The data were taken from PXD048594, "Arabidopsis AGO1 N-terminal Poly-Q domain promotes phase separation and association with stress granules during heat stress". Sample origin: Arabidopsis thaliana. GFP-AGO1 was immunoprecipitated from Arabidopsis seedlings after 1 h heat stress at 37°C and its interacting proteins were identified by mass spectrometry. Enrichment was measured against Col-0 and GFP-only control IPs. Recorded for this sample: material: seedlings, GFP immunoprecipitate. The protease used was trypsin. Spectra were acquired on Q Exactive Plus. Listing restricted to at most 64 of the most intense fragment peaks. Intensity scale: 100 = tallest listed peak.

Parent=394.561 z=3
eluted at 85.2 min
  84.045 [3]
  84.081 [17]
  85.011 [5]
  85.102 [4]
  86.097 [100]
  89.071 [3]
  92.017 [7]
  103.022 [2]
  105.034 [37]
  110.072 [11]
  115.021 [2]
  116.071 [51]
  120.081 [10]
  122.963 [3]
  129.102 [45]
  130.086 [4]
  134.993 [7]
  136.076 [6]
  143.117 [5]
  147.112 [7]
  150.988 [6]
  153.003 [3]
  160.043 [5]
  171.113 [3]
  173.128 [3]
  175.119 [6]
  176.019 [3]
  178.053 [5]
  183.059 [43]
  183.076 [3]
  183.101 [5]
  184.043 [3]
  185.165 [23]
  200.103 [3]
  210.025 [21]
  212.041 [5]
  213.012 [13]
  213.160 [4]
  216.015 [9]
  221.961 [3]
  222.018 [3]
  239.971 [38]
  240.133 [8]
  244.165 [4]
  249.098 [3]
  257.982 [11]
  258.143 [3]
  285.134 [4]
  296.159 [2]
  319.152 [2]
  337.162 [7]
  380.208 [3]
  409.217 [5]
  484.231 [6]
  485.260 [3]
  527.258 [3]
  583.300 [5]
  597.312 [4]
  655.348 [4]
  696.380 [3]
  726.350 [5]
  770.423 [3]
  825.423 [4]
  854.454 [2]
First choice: IVAQHFLEKP
Probability: 0.98
Formula: C56H88N14O14; Intensity explained: 39%; Neutral mass: 1180.661 Da; Order not fixed by the main ion series: I1-V2, A3-Q4, H5-F6, L7-E8
Peak labels:
  84.045 [3] imm E-H2O
  84.081 [17] imm K-NH3
  85.011 [5] ?
  85.102 [4] ?
  86.097 [100] imm L/I
  89.071 [3] ?
  92.017 [7] ?
  103.022 [2] ?
  105.034 [37] ?
  110.072 [11] imm H
  115.021 [2] ?
  116.071 [51] y1
  120.081 [10] imm F
  122.963 [3] ?
  129.102 [45] ?
  130.086 [4] ?
  134.993 [7] ?
  136.076 [6] ?
  143.117 [5] ?
  147.112 [7] ?
  150.988 [6] ?
  153.003 [3] ?
  160.043 [5] ?
  171.113 [3] ?
  173.128 [3] ?
  175.119 [6] ?
  176.019 [3] ?
  178.053 [5] ?
  183.059 [43] ?
  183.076 [3] ?
  183.101 [5] ?
  184.043 [3] ?
  185.165 [23] a2
  200.103 [3] ?
  210.025 [21] ?
  212.041 [5] ?
  213.012 [13] ?
  213.160 [4] b2
  216.015 [9] ?
  221.961 [3] ?
  222.018 [3] ?
  239.971 [38] ?
  240.133 [8] ?
  244.165 [4] y2
  249.098 [3] ?
  257.982 [11] ?
  258.143 [3] ?
  285.134 [4] ?
  296.159 [2] ?
  319.152 [2] ?
  337.162 [7] internal AQH
  380.208 [3] ?
  409.217 [5] ?
  484.231 [6] internal AQHF
  485.260 [3] y8++
  527.258 [3] internal HFLE
  583.300 [5] ?
  597.312 [4] ?
  655.348 [4] ?
  696.380 [3] b6
  726.350 [5] ?
  770.423 [3] y6
  825.423 [4] ?
  854.454 [2] ?